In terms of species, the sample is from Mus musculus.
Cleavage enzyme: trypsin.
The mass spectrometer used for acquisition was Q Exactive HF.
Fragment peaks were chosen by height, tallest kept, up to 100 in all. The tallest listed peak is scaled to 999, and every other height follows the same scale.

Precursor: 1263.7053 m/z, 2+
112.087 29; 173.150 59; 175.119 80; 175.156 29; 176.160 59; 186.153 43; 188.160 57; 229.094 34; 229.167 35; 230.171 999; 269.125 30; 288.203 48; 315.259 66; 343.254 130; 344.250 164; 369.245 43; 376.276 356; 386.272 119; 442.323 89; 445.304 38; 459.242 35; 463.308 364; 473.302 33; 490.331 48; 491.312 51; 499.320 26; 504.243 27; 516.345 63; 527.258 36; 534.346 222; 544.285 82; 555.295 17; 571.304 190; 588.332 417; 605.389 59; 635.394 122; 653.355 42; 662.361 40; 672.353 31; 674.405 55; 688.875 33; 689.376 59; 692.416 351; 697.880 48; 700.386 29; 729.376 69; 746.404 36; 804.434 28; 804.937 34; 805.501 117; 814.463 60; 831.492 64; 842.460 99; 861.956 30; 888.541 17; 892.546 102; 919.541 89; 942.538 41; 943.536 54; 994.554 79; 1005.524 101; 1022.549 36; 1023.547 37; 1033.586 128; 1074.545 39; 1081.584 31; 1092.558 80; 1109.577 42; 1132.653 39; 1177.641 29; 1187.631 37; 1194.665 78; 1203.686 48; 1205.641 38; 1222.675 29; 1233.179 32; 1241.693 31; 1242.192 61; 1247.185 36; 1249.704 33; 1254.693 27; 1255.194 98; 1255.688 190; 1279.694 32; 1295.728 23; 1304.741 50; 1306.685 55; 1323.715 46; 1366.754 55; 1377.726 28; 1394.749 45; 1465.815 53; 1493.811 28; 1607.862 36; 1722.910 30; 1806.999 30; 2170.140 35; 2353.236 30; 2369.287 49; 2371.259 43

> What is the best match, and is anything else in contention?
(tmt)-RSDTGLYSITAVNNLGTASK(tmt) (confidence 0.99)

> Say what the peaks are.
112.087 is imm R-NH3, 229.094 is int NN, 230.171 is tag ion, 376.276 is y1, 386.272 is b1, 445.304 is a2, 463.308 is y2, 473.302 is b2, 534.346 is y3, 571.304 is b3-NH3, 588.332 is b3, 635.394 is y4, 653.355 is b10-H2O++, 662.361 is b10++, 672.353 is b4-NH3, 674.405 is y5-H2O, 688.875 is b11-H2O++, 689.376 is b4, 692.416 is y5, 697.880 is b11++, 729.376 is b5-NH3, 746.404 is b5, 804.434 is b13++, 804.937 is b13++ iso1, 805.501 is y6, 842.460 is b6-NH3, 919.541 is y7, 994.554 is a7, 1005.524 is b7-NH3, 1022.549 is b7, 1023.547 is b18-H2O++, 1033.586 is y8, 1081.584 is a8, 1092.558 is b8-NH3, 1109.577 is b8, 1132.653 is y9, 1194.665 is a9, 1203.686 is y10, 1205.641 is b9-NH3, 1222.675 is b9, 1254.693 is precursor-H2O++, 1255.194 is precursor-NH3++, 1255.688 is precursor-NH3++ iso1, 1304.741 is y11, 1306.685 is b10-NH3, 1323.715 is b10, 1366.754 is a11, 1377.726 is b11-NH3, 1394.749 is b11, 1465.815 is a12, 1493.811 is b12, 1607.862 is b13